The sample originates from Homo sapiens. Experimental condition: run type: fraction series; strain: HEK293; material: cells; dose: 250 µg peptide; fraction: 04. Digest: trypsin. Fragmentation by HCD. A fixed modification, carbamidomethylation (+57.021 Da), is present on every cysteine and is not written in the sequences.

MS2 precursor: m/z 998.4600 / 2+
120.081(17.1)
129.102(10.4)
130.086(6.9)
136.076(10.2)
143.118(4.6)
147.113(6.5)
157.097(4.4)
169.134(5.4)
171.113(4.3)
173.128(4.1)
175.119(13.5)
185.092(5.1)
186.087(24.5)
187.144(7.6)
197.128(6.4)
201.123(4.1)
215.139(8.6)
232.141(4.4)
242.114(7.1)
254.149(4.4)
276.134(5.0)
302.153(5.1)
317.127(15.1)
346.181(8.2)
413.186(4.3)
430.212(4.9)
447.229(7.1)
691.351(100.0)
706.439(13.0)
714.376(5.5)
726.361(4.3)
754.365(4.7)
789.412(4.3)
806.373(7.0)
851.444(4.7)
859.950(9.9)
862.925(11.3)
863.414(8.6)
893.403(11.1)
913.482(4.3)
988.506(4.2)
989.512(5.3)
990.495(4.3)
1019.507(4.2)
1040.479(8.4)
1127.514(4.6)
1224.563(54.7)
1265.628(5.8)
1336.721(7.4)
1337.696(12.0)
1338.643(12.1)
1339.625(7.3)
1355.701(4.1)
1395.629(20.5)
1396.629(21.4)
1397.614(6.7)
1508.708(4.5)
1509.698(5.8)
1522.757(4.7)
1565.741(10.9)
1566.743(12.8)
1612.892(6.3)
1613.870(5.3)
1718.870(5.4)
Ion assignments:
imm F: 120.081
internal LG-CO: 143.118
internal PS-CO: 157.097
internal LG: 171.113
y1: 175.119
internal PS: 185.092
b2: 186.087
y2: 232.141
internal MLG: 302.153
b3: 317.127
y4: 346.181
b4-NH3: 413.186
b4: 430.212
y5: 447.229
y7: 691.351
b8-H2O: 754.365
y8: 806.373
y9: 893.403
y10: 1040.479
y11: 1127.514
y12: 1224.563
y14: 1396.629
y15: 1509.698
Assignment: GQMLGLGN[Deamidated]PSFSDPFTGGGR (uncertain, 55%); or GQMLGLGNPSFSDPFTGGGR via the M+1 peak (uncertain, 40%)
From protein: Phospholipase A-2-activating protein (PLAA, Q9Y263)
Location: 457-476
Protein's organism: Homo sapiens